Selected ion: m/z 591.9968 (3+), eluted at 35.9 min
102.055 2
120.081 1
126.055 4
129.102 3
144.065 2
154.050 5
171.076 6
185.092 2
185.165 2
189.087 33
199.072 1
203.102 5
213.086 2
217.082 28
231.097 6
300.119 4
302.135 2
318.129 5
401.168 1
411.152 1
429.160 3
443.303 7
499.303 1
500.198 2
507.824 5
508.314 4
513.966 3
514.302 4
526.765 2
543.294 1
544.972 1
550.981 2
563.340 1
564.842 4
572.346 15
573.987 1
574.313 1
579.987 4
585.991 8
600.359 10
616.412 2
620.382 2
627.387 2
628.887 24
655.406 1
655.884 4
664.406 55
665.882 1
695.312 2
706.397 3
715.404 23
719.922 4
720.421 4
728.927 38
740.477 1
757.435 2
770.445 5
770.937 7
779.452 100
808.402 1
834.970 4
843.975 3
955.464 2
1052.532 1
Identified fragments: 779.452 (y13++); 664.406 (y11++); 728.927 (y12++); 189.087 (a2); 217.082 (b2); 628.887 (y10++); 572.346 (y9++); 585.991 (precursor-H2O+++); 770.937 (y13-NH3++); 443.303 (y7++); 231.097 (int(ET)); 318.129 (b3); 507.824 (y8++); 203.102 (int(ET-CO)); 770.445 (y13-H2O++); 720.421 (y12-NH3++); 719.922 (y12-H2O++); 834.970 (y14-H2O++); 300.119 (b3-H2O); 843.975 (y14++); 429.160 (b4-H2O); 129.102 (y1-H2O); 102.055 (immonium E); 213.086 (int(ET-H2O)); 302.135 (int(TEA)); 500.198 (b5-H2O); 616.412 (y5); 199.072 (b2-H2O); 655.406 (y11-H2O++); 563.340 (y9-H2O++)
Best hit: SETEALEELRSILRK
P(correct): 99%
Chemical formula: C75H132N22O27 | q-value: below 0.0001 | From protein: Glycine dehydrogenase (decarboxylating) (gcvP, B2UNH4) | Residues: 56-70 | Taxon: Akkermansia muciniphila | Residues whose order the peaks leave open: L9-R10, S11-K15

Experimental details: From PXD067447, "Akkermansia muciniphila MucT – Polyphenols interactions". Origin (species): Akkermansia muciniphila ATCC BAA-835. Sample conditions: strain: MucT (ATCC BAA-835); material: cells; medium: basal medium; treatment: vehicle control; time: 21 h. The proteins were cleaved with trypsin. Setup: Orbitrap Exploris 480, HCD.